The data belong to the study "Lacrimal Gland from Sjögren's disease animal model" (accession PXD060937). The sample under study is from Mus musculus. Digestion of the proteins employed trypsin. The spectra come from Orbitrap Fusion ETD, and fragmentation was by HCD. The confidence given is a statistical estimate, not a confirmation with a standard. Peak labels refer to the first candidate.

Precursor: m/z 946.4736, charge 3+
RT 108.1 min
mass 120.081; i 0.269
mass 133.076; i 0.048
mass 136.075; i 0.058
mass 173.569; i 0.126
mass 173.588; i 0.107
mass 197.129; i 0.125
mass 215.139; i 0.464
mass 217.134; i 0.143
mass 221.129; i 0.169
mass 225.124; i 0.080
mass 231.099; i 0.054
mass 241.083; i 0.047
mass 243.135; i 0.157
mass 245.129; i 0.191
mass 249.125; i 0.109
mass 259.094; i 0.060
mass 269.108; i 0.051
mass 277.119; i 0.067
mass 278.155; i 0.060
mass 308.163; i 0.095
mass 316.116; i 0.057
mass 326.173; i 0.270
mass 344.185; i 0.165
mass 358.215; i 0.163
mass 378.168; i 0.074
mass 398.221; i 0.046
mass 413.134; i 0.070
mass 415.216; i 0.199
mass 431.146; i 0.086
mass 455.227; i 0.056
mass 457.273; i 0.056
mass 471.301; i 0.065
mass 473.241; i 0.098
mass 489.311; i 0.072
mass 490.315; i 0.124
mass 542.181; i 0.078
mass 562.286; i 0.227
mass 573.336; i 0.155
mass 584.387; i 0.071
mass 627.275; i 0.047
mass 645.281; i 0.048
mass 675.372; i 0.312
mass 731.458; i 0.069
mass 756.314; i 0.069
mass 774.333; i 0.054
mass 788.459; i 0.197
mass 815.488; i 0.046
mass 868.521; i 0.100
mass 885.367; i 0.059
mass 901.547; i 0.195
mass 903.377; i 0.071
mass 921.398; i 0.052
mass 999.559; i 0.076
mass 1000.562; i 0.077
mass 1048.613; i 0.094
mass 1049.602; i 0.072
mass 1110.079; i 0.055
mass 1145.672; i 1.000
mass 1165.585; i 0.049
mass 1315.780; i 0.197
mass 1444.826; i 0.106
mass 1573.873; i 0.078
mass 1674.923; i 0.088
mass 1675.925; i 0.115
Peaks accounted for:
y9	1145.67
a2	215.14
y5	675.37
b3-H2O	326.17
immonium F	120.08
y4	562.29
y3	415.22
y6	788.46
y11	1315.78
y7	901.55
int PF	245.13
int TF-CO	221.13
b3	344.19
int LPF	358.22
b2	243.14
y9²⁺	573.34
int PF-CO	217.13
y14 isotope	1675.93
int TF	249.13
y12	1444.83
b4-H2O	473.24
y8	1048.61
y14	1674.92
int EN(+0.98)GE	431.15
b2-H2O	225.12
y13	1573.87
int TFE	378.17
int PFLIL	584.39
b8-H2O	903.38
int PFLILF	731.46
int FE	277.12
int LPFL	471.30
int EE	259.09
y2	278.16
int GEE	316.12
b7-H2O	774.33
int TE	231.10
b8	921.40
int HM	269.11
y20-NH3²⁺	1165.59
int EE-H2O	241.08
int LFH	398.22
Candidate: EITFEN(+0.98)GEELTEEGLPFLILFHMK - 65%; EITFENGEELTEEGLPFLILFHMK with an M+1 precursor - 30%
A deamidated peptide is hard to tell from a heavier isotope of the unmodified one.
Species: Mus musculus